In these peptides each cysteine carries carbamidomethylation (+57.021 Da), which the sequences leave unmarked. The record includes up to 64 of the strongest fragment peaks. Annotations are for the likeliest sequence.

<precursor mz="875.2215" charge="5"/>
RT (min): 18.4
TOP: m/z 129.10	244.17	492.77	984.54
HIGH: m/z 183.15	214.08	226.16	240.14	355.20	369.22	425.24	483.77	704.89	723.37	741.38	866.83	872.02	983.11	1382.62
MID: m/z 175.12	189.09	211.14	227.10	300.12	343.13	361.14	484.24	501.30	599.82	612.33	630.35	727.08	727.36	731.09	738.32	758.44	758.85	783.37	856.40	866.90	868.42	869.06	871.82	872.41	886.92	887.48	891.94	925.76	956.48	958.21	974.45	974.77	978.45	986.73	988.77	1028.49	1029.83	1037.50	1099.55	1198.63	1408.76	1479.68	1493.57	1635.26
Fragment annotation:
244.17: y2
492.77: y8²⁺
984.54: y8
129.10: y1-H2O
704.89: y12²⁺
226.16: y2-H2O
183.15: PI-CO internal
355.20: y3-H2O
425.24: DPIV internal
741.38: PEKEKE internal
872.02: parent-NH3⁵⁺+i
483.77: y8-H2O²⁺
214.08: b2-H2O
361.14: b3
343.13: b3-H2O
871.82: parent-NH3⁵⁺
612.33: y5-H2O
1099.55: y9
1198.63: y10
599.82: y10²⁺
1408.76: y12
501.30: y4
227.10: PE internal
630.35: y5
886.92: b16²⁺
727.36: b13-H2O²⁺
211.14: PI internal
988.77: b27³⁺
758.44: y6
887.48: y7
891.94: y16²⁺
484.24: PEKE internal
Interpretation: [+43.0058]-TSEAPKKDEEKGKEGDSEKESEKSDGDPIVDPEKEKEPK - 90%
Elemental formula: C181H295N49O76 | Theoretical neutral mass: 4371.0725 Da | Mass error: -0.3 ppm | Matched intensity: 66% | Bond coverage: 12 of 38 | Taxon: Homo sapiens | Observed mass: 4371.071 Da | Order not shown by the fragments: T1-E3, A4-D16, S17-K23, S24-D27, P28-I29, K36-E37, P38-K39

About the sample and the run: The origin of the sample is Homo sapiens. Sample conditions: clinical group: histologically normal; time: fetal; material: testis; extract: basic reversed-phase peptide fractionation; method: basic reversed-phase fractionation, LTQ Orbitrap Elite; fraction: 13. The protease used was trypsin. Fragment ions were generated by HCD.